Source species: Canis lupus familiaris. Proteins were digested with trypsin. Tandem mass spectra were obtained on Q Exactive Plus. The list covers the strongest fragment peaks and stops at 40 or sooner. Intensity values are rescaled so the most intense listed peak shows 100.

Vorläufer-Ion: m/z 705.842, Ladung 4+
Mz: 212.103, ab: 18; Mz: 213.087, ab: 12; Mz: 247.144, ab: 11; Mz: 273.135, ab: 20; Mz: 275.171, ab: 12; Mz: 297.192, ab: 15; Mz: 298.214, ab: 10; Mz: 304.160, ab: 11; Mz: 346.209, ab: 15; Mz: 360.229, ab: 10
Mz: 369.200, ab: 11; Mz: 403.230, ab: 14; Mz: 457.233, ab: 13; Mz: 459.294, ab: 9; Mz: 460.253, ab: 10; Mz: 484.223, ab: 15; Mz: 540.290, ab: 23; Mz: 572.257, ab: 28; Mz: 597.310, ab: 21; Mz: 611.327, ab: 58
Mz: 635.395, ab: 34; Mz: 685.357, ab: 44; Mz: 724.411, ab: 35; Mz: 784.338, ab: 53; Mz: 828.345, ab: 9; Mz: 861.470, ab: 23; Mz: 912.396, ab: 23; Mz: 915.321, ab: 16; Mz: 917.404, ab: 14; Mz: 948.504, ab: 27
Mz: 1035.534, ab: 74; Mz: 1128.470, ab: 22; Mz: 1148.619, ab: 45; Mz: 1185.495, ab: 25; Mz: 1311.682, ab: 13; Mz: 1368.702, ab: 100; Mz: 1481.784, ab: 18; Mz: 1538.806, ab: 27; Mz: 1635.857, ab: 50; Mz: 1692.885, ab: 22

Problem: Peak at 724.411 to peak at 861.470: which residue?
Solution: Between the peaks lies a gap of 137.059, matching histidine (H), for which the residue mass is 137.059.

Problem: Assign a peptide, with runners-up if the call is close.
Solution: NWRDPDQTDGPGLGYLSSHIAHVER, confident, 99%

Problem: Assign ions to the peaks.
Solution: 212.103 = GPG internal, 213.087 = DP internal, 273.135 = a2, 304.160 = y2, 403.230 = y3, 457.233 = b3, 540.290 = y4, 572.257 = b4, 611.327 = y5, 724.411 = y6, 784.338 = b6, 861.470 = y7, 912.396 = b7, 948.504 = y8, 1035.534 = y9, 1128.470 = b9, 1148.619 = y10, 1185.495 = b10, 1311.682 = y11, 1368.702 = y12, 1481.784 = y13, 1538.806 = y14, 1635.857 = y15, 1692.885 = y16

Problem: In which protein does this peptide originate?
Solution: Gelsolin (GSN, A0A8I3P0N3), residues 484 to 508.

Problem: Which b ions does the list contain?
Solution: b3, b4, b6, b7, b9 and b10.

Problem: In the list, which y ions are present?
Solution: y2, y3, y4, y5, y6, y7, y8, y9, y10, y11, y12, y13, y14, y15 and y16.

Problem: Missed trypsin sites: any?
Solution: 1, C-terminal to R3.